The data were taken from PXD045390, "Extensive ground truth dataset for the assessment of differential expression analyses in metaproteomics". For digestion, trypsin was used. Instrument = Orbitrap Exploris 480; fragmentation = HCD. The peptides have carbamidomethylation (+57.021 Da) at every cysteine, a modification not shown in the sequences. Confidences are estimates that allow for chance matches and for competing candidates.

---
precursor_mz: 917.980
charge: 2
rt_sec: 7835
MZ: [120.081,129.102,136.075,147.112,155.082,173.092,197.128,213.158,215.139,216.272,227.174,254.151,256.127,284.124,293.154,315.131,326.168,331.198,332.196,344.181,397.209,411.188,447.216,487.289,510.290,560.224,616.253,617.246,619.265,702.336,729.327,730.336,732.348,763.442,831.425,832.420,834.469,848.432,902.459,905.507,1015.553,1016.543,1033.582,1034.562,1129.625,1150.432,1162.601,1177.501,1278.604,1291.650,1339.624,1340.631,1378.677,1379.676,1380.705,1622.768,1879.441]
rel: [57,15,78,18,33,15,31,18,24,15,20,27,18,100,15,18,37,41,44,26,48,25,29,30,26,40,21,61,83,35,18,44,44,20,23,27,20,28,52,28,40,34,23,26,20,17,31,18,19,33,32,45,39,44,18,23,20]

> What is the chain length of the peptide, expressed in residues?
Residues: 17.

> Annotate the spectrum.
y1-H2O = 129.102; imm Y = 136.075; y1 = 147.112; b2-H2O = 197.128; b2 = 215.139; b3-H2O = 326.168; y3 = 331.198; b3 = 344.181; y5 = 487.289; y7 = 763.442; y8 = 834.469; y9 = 905.507; y10-H2O = 1015.553; y10-NH3 = 1016.543; y10 = 1033.582; y11 = 1162.601; y12 = 1291.650; y13 = 1378.677; y13 13C = 1379.676

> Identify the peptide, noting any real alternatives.
#1 LTELSEEQAAYIGVSPK, 0.99

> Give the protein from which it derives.
Adenosylhomocysteinase (ahcY, Q1MNC6, Rhizobium johnstonii), residues 440 to 456 (not unique: other genes encoding it, 1).

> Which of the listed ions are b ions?
b2 and b3.

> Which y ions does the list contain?
y1, y3, y5, y7, y8, y9, y10, y11, y12 and y13.

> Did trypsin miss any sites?
There are none.